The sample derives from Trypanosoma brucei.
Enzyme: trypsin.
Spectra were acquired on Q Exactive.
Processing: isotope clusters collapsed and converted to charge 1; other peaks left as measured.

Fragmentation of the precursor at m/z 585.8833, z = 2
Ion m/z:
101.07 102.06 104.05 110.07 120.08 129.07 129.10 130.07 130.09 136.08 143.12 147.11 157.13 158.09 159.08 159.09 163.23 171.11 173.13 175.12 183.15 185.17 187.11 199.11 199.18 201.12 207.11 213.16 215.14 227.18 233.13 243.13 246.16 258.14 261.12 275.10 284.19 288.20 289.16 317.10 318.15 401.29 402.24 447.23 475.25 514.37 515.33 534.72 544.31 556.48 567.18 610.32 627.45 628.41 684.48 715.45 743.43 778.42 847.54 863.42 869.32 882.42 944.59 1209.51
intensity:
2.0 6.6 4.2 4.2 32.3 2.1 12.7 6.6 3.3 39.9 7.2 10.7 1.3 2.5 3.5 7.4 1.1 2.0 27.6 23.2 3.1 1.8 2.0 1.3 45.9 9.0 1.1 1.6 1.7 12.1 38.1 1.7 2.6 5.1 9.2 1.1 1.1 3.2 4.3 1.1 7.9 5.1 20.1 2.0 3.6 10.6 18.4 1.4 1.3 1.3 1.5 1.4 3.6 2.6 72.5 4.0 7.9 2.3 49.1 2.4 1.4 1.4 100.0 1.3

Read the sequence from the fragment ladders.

Precursor m/z 585.8833 at 2+ works out to 1169.752 Da neutral mass.

The y-ion series, read from the C-terminus, with a start of 19.018 (water plus a proton):
y1 175.12: +156.10 = R
y2 288.20: +113.08 = L/I
y3 401.29: +113.09 = L/I
y4 514.37: +113.08 = L/I
y6 684.48: +170.11 = possibly A + V, or G + L/I (order not shown)
y7 847.54: +163.06 = Y
y8 944.59: +97.05 = P
The gap from the last y ion to the whole peptide (MH+) is 226.17, which corresponds to tentatively L/I + L/I

Together the steps give (226.17 Da)PY(170.11 Da)LLLR, with each open stretch written as its mass. Any L could be I.

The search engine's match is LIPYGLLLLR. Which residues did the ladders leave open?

226.17 = LI (calculated 226.168)
170.11 = GL (calculated 170.106)
The peptide's calculated mass is 1169.754 Da.

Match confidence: 99%
Explained peaks: 175.12 [y1]; 288.20 [y2]; 401.29 [y3]; 514.37 [y4]; 684.48 [y6]; 847.54 [y7]; 944.59 [y8]; 227.18 [b2]; 158.09 [y1-NH3]; 199.18 [a2]; 143.12 [GL-CO internal]; 171.11 [GL internal]; 233.13 [PY-CO internal]; 261.12 [PY internal]; 318.15 [PYG internal]; 136.08 [Y immonium]